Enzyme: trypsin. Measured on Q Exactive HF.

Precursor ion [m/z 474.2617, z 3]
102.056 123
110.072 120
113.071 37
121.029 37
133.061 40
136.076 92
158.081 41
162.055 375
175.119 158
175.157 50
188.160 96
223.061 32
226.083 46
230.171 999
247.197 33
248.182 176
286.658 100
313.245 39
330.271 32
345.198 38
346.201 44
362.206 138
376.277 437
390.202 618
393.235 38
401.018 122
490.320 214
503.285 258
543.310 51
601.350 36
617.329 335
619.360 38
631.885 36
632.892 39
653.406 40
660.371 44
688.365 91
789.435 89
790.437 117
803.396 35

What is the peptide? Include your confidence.
1. (+229.16)-C(+57.02)LNANENK(+229.16) [0.99]

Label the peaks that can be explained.
102.056 [E immonium]; 230.171 [cleaved tag]; 362.206 [a1]; 376.277 [y1]; 390.202 [b1]; 490.320 [y2]; 503.285 [b2]; 601.350 [y3-H2O]; 617.329 [b3]; 619.360 [y3]; 660.371 [a4]; 688.365 [b4]